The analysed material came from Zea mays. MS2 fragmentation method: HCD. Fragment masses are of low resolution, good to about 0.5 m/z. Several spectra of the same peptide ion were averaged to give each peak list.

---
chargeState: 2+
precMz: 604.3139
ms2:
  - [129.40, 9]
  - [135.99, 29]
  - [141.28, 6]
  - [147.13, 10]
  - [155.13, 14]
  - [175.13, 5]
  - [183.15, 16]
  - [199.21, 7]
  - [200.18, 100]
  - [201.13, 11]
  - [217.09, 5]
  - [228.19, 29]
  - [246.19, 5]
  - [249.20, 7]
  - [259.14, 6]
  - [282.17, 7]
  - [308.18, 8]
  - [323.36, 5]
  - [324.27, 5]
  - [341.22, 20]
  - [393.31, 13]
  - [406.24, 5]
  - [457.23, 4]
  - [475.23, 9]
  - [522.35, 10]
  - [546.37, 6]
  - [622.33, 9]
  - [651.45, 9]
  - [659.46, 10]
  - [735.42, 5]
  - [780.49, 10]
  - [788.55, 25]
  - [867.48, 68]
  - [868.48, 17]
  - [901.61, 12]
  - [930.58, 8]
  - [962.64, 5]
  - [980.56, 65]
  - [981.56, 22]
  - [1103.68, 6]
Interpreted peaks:
y1	147.13
y2	246.19
y3	393.31
y4	522.35
y5	651.45
y6	780.49
y7	867.48
y8	980.56
b2	228.19
b3	341.22
b3-H2O	323.36
a2	200.18
y7 M+1	868.48
y8 M+1	981.56
Ranking:
1. NLLSEEEFVK: very strong
Mods: none; Formula: C54H86N12O19; Bonds covered: 8 of 9; Residues the ladder does not order: N1-L2